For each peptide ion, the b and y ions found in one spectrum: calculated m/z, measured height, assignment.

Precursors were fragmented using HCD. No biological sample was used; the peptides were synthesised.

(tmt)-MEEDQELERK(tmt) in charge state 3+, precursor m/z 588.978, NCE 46
734.323 | 999 [b4] / 376.276 | 589 [y1]
490.253 | 450 [b2] / 619.296 | 380 [b3]
361.211 | 370 [b1] / 862.381 | 290 [b5]
991.424 | 240 [b6] / 387.755 | 170 [y4^2+]
516.306 | 160 [y6^2+] / 266.692 | 130 [y2^2+]
1233.551 | 60 [b8] / 532.377 | 50 [y2]
702.862 | 40 [y9^2+] / 331.213 | 30 [y3^2+]
573.819 | 30 [y7^2+] / 774.503 | 30 [y4]
903.546 | 30 [y5] / 1104.508 | 30 [b7]
452.277 | 20 [y5^2+] / 1031.605 | 20 [y6]
1275.674 | 20 [y8]

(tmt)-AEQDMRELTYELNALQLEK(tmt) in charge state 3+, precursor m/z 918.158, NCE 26
1040.569 | 999 [y15^2+] / 673.335 | 726 [b4]
947.464 | 545 [b14^2+] / 911.946 | 454 [b13^2+]
505.318 | 363 [y2] / 618.402 | 363 [y3]
746.461 | 363 [y4] / 798.382 | 363 [b11^2+]
1004.006 | 363 [b15^2+] / 376.276 | 272 [y1]
859.545 | 272 [y5] / 1068.036 | 272 [b16^2+]
854.924 | 182 [b12^2+] / 930.582 | 182 [y6]
1044.625 | 182 [y7] / 1124.578 | 182 [b17^2+]
1189.099 | 182 [b18^2+] / 1157.709 | 91 [y8]

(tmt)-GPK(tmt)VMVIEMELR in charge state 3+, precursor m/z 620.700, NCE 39
288.203 | 999 [y2] / 656.907 | 959 [b8^2+]
535.843 | 609 [b6^2+] / 175.119 | 519 [y1]
486.309 | 490 [b5^2+] / 787.454 | 490 [y11^2+]
786.948 | 420 [b10^2+] / 592.385 | 410 [b7^2+]
722.427 | 260 [b9^2+] / 420.789 | 250 [b4^2+]
548.286 | 190 [y4] / 287.192 | 150 [b1]
790.413 | 130 [y6] / 889.481 | 130 [y7]
371.255 | 120 [b3^2+] / 677.329 | 100 [y5]
1020.522 | 100 [y8] / 843.490 | 90 [b11^2+]
417.246 | 60 [y3] / 1119.590 | 50 [y9]
971.611 | 40 [b5] / 738.928 | 20 [y10^2+]
840.571 | 20 [b4] / 1070.680 | 20 [b6]

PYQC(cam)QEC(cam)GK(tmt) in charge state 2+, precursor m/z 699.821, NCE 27
593.328 | 999 [y3] / 1010.460 | 889 [y6]
569.763 | 789 [y7^2+] / 389.182 | 719 [b3]
722.370 | 639 [y4] / 433.297 | 609 [y2]
850.429 | 450 [y5] / 651.294 | 380 [y8^2+]
261.123 | 320 [b2] / 806.314 | 310 [b6]
549.213 | 280 [b4] / 1138.518 | 250 [y7]
376.276 | 220 [y1] / 677.271 | 190 [b5]
505.733 | 170 [y6^2+]

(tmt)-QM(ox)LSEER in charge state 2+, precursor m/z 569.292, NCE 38
304.162 | 999 [y2] / 175.119 | 659 [y1]
358.229 | 290 [b1] / 834.423 | 170 [b5]
520.236 | 90 [y4] / 505.264 | 80 [b2]
963.465 | 80 [b6] / 705.380 | 70 [b4]
633.320 | 60 [y5] / 433.204 | 50 [y3]
618.348 | 50 [b3] / 780.356 | 40 [y6]

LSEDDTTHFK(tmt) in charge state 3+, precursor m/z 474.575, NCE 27
654.817 | 999 [y9^2+] / 611.301 | 480 [y8^2+]
546.780 | 180 [y7^2+] / 523.344 | 120 [y2]
201.123 | 100 [b2] / 376.276 | 80 [y1]
489.266 | 80 [y6^2+] / 330.705 | 70 [y3^2+]
431.753 | 60 [y5^2+] / 381.229 | 40 [y4^2+]
761.451 | 20 [y4]

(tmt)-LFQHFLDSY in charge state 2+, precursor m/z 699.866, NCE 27
565.813 | 999 [b7^2+] / 451.758 | 659 [b5^2+]
378.224 | 529 [b4^2+] / 609.329 | 400 [b8^2+]
508.300 | 360 [b6^2+] / 755.440 | 340 [b4]
618.381 | 290 [b3] / 902.509 | 130 [b5]
269.113 | 70 [y2] / 644.293 | 50 [y5]
781.352 | 50 [y6] / 490.323 | 40 [b2]
497.224 | 40 [y4] / 182.081 | 30 [y1]
343.254 | 30 [b1] / 384.140 | 30 [y3]
1015.593 | 30 [b6] / 1130.620 | 20 [b7]

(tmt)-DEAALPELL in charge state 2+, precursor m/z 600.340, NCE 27
729.398 | 999 [b5] / 955.493 | 500 [b7]
471.281 | 320 [y4] / 616.314 | 200 [b4]
245.186 | 170 [y2] / 132.102 | 30 [y1]
1068.578 | 30 [b8] / 545.277 | 20 [b3]
474.240 | 10 [b2] / 584.365 | 10 [y5]

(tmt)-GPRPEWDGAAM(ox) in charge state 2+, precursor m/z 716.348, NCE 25
534.277 | 999 [b7^2+] / 633.825 | 380 [b10^2+]
166.053 | 150 [y1] / 237.090 | 120 [y2]
1266.643 | 120 [b10] / 598.307 | 110 [b9^2+]
1195.606 | 100 [b9] / 1067.547 | 70 [b7]
365.149 | 50 [y4] / 766.441 | 50 [b5]
540.346 | 30 [b3] / 666.255 | 30 [y6]
892.351 | 30 [y8] / 287.192 | 20 [b1]
308.127 | 20 [y3] / 383.724 | 20 [b5^2+]
476.764 | 20 [b6^2+] / 562.788 | 20 [b8^2+]
952.520 | 20 [b6] / 1124.569 | 20 [b8]
1145.504 | 20 [y10] / 480.176 | 10 [y5]

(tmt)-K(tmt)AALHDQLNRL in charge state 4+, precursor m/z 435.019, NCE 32
421.797 | 999 [b4^2+] / 365.255 | 460 [b3^2+]
365.562 | 290 [b6^3+] / 402.246 | 240 [y3]
515.330 | 210 [y4] / 758.416 | 170 [y6]
547.840 | 160 [b6^2+] / 643.389 | 160 [y5]
408.248 | 120 [b7^3+] / 490.326 | 110 [b5^2+]
327.220 | 100 [b5^3+] / 329.736 | 40 [b2^2+]
448.241 | 40 [y7^2+] / 288.203 | 20 [y2]
483.957 | 20 [b9^3+] / 611.869 | 20 [b7^2+]
729.502 | 20 [b3] / 842.586 | 20 [b4]
294.218 | 10 [b1^2+] / 445.943 | 10 [b8^3+]
895.474 | 10 [y7]